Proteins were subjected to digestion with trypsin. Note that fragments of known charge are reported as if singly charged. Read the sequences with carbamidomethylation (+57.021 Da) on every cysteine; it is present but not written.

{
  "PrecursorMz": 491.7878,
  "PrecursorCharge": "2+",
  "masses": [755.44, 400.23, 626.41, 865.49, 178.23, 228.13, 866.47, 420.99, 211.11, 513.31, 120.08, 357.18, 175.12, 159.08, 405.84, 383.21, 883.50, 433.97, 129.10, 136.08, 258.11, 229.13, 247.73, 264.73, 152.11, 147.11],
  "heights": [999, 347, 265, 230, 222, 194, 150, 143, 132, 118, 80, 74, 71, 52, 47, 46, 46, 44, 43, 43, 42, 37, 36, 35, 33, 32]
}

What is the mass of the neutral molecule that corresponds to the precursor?
Applying (m/z − 1.00728) × 2 yields 981.561 Da.

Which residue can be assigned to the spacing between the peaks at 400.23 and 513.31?
It works out to 113.08, which fits leucine or isoleucine (L/I) (residue mass 113.08).

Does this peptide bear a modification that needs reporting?
No, nothing to report.

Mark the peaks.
[(175.12, "y1+ +R"), (400.23, "y3+ +PQ"), (513.31, "y4+ +I"), (626.41, "y5+ +I"), (755.44, "y6+ +E"), (883.50, "y7+ +Q"), (228.13, "b2+ +VQ"), (357.18, "b3+ +E"), (383.21, "y3-NH3+"), (865.49, "y7-H2O+"), (866.47, "y7-NH3+"), (211.11, "b2-NH3+"), (258.11, "int(QE)")]

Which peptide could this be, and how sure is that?
VQEIIPQR
Posterior probability: 99%

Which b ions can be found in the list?
b2 and b3.

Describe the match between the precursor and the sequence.
The error is +0.3 ppm relative to the theoretical m/z of 491.7876.